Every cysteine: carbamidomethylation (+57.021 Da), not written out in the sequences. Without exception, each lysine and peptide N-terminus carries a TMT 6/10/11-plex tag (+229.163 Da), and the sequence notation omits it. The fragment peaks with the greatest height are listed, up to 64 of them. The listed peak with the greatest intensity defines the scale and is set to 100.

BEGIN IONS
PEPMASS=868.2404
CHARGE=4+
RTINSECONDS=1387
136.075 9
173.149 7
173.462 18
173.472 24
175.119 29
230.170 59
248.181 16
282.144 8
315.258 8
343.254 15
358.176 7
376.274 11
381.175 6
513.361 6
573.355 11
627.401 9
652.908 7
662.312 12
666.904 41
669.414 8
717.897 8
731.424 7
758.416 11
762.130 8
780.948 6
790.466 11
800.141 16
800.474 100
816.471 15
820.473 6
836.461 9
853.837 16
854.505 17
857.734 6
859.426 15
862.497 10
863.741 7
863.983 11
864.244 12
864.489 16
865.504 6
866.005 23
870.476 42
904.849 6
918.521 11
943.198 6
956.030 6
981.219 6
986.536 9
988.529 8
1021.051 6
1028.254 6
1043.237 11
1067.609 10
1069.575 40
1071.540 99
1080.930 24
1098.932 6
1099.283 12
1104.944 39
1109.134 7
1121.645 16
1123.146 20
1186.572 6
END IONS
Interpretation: no confident match

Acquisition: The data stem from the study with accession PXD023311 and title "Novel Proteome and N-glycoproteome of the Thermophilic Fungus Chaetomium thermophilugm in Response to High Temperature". Species sampled: Thermochaetoides thermophila. Recorded for this sample: strain: CGMCC 3.17990; material: mycelium; medium: CCM medium; time: 3 days growth; temperature: 30, 50 and 55 °C mixed in one TMT set; fraction: 15. The digest was prepared with trypsin. Data were collected with HCD fragmentation on Q Exactive Plus.